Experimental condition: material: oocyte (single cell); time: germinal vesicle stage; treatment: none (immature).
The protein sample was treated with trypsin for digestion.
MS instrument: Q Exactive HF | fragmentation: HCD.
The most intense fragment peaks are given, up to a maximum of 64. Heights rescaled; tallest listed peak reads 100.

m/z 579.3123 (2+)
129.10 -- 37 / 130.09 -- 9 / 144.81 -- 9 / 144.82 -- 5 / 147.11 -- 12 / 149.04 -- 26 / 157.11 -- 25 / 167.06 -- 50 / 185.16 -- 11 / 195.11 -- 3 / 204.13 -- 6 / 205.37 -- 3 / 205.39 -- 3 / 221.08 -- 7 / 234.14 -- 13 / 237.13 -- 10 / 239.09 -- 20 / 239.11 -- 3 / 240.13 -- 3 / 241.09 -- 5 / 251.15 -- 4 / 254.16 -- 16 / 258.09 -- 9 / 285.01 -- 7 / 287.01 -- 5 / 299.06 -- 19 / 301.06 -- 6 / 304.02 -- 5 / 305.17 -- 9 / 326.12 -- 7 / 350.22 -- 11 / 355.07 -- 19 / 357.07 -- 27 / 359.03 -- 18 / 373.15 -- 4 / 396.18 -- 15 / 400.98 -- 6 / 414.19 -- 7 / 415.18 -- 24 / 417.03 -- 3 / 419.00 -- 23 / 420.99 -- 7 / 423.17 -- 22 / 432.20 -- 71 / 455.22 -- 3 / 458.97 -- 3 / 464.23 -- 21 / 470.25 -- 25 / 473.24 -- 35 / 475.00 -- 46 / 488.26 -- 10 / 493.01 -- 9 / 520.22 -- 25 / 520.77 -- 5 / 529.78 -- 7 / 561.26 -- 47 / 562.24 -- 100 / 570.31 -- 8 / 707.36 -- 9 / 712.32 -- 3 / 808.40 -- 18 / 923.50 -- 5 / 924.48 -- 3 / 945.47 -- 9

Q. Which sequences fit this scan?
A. VLHTSKEESK, probability 99%

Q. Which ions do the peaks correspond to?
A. 129.10: y1-H2O, 130.09: y1-NH3, 147.11: y1, 185.16: a2, 234.14: y2, 350.22: b3, 464.23: y8-H2O²⁺, 473.24: y8²⁺, 520.77: y9-H2O²⁺, 529.78: y9²⁺, 570.31: parent-H2O²⁺, 707.36: y6, 808.40: y7, 924.48: b8, 945.47: y8